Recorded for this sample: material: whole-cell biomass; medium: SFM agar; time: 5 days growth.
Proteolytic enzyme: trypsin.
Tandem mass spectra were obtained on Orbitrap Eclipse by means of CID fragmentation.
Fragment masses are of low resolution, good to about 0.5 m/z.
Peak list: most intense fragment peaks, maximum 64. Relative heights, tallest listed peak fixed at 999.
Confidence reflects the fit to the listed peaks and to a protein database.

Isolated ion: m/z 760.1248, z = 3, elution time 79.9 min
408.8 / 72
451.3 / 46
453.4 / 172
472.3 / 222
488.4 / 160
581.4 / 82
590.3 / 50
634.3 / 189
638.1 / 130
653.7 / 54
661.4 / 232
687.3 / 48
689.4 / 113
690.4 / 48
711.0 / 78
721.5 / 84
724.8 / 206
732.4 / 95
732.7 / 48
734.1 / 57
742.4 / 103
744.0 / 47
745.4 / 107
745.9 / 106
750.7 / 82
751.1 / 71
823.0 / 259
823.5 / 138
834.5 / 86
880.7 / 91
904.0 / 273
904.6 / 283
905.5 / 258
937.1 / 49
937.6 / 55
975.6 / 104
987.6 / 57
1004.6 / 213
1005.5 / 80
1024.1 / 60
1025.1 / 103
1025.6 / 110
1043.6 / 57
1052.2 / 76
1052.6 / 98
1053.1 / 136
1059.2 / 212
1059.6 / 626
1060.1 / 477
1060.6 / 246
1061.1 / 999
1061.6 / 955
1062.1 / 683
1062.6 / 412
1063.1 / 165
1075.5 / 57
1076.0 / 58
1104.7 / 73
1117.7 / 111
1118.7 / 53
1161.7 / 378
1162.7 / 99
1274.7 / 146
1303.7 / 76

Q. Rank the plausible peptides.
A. (+304.21)-TLDSLAVIGEAK(+304.21)PTVR (prob. 99%)

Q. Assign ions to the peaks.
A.
472.3  y(4)
488.4  y(6)^2+
581.4  y(8)^2+
634.3  b(3)
638.1  y(9)^2+
721.5  b(4)
823.0  y(13)^2+
834.5  b(5)
880.7  y(14)^2+
904.0  b(12)^2+
904.6  y(5)
937.1  y(15)^2+
975.6  y(6)
1004.6  b(7)
1005.5  b(7) M+1
1043.6  b(15)-18^2+
1053.1  b(15)^2+
1104.7  y(7)
1117.7  b(8)
1118.7  b(8) M+1
1161.7  y(8)
1162.7  y(8) M+1
1274.7  y(9)
1303.7  b(10)

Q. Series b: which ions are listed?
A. b3, b4, b5, b7, b8, b10, b12 and b15.